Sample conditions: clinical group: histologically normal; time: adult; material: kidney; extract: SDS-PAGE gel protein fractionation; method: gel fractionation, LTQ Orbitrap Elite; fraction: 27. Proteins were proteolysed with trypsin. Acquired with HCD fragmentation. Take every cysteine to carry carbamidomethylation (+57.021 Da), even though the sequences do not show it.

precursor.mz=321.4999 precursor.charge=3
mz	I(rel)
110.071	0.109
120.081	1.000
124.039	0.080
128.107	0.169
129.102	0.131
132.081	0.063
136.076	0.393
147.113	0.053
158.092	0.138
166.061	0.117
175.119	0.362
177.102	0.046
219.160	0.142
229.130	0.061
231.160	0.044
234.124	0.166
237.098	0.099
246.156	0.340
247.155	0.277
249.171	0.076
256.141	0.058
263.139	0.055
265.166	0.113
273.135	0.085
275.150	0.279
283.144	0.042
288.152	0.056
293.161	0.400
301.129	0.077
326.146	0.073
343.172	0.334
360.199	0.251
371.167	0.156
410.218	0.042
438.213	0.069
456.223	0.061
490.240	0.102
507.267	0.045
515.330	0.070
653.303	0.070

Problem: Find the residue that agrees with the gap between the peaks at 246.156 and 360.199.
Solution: The step is 114.043; asparagine (N) has residue mass 114.043 and matches it.

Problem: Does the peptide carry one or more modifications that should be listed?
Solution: Yes, list acetylation on the N-terminus.

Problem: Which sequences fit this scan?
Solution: (ac)-LHYFNAR - 0.99

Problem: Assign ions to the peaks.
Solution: 120.081 immonium F | 293.161 b2 | 136.076 immonium Y | 175.119 y1 | 246.156 y2 | 343.172 y3-NH3 | 275.150 b2-H2O | 360.199 y3 | 128.107 a1 | 158.092 y1-NH3 | 265.166 a2 | 110.071 immonium H | 490.240 y4-NH3 | 273.135 HY-CO internal | 301.129 HY internal | 653.303 y5-NH3 | 438.213 b3-H2O | 229.130 y2-NH3 | 456.223 b3 | 507.267 y4

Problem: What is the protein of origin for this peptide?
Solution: Glutathione S-transferase A1 (GSTA1, P08263), residues 7 to 13.